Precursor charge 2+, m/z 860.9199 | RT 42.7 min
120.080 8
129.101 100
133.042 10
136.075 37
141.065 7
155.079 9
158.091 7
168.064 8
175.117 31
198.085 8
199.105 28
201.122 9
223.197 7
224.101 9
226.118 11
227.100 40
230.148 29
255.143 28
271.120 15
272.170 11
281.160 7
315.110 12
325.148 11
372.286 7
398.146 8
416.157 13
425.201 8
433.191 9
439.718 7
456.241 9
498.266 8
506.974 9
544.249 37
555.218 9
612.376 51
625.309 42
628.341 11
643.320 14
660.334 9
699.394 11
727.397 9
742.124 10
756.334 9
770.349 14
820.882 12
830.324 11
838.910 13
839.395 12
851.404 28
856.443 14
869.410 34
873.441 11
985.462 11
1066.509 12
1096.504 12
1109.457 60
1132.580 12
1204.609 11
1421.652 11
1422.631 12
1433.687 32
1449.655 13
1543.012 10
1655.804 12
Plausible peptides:
1. MRETAFEEDVQLPR - near certain
Molecular formula: C73H117N21O25S
Calculated mass: 1719.8250 Da
Bond coverage: 7 of 13
From protein: G-protein coupled receptor family C group 5 member B (GPRC5B, Q9NZH0)
Protein positions: 315-328
Taxon: Homo sapiens
Measured neutral mass: 1719.825 Da
Order not shown by the fragments: M1-R2, E3-A5, F6-E7, V10-L12
Interpreted peaks:
120.080 8 imm. F
129.101 100 unknown
133.042 10 unknown
136.075 37 unknown
141.065 7 unknown
155.079 9 unknown
158.091 7 y1-NH3
168.064 8 unknown
175.117 31 y1
198.085 8 unknown
199.105 28 unknown
201.122 9 unknown
223.197 7 unknown
224.101 9 unknown
226.118 11 unknown
227.100 40 unknown
230.148 29 unknown
255.143 28 y2-NH3
271.120 15 b2-NH3
272.170 11 y2
281.160 7 unknown
315.110 12 unknown
325.148 11 unknown
372.286 7 unknown
398.146 8 unknown
416.157 13 unknown
425.201 8 unknown
433.191 9 b7²⁺
439.718 7 unknown
456.241 9 internal-DVQL
498.266 8 unknown
506.974 9 unknown
544.249 37 unknown
555.218 9 b9²⁺
612.376 51 y5
625.309 42 unknown
628.341 11 unknown
643.320 14 unknown
660.334 9 unknown
699.394 11 unknown
727.397 9 y6
742.124 10 unknown
756.334 9 unknown
770.349 14 unknown
820.882 12 unknown
830.324 11 unknown
838.910 13 unknown
839.395 12 unknown
851.404 28 unknown
856.443 14 y7
869.410 34 unknown
873.441 11 unknown
985.462 11 unknown
1066.509 12 unknown
1096.504 12 unknown
1109.457 60 b9
1132.580 12 y9
1204.609 11 unknown
1421.652 11 a12
1422.631 12 unknown
1433.687 32 y12
1449.655 13 b12
1543.012 10 unknown
1655.804 12 unknown

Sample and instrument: Biological source: Homo sapiens. Protein cleavage by trypsin. Fragmentation type: HCD.